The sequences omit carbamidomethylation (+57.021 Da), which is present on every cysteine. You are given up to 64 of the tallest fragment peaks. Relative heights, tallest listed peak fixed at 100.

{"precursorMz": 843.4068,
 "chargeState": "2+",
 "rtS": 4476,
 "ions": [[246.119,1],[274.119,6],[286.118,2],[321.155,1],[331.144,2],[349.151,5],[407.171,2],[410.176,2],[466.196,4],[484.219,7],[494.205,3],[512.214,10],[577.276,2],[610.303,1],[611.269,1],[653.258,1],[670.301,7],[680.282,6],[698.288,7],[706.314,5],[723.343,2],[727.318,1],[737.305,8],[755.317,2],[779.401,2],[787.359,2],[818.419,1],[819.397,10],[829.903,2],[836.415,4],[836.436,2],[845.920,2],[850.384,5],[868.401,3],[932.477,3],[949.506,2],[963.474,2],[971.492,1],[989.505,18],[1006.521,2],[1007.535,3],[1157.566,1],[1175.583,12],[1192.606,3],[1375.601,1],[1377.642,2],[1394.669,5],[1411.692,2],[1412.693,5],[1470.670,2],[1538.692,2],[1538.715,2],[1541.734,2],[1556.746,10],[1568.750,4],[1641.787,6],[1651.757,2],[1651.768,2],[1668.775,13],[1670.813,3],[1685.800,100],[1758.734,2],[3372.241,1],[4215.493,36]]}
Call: none found

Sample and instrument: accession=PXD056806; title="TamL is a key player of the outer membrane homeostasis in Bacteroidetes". Material from Flavobacterium johnsoniae was analysed. The sample was digested using trypsin. Instrument for these spectra: timsTOF Pro.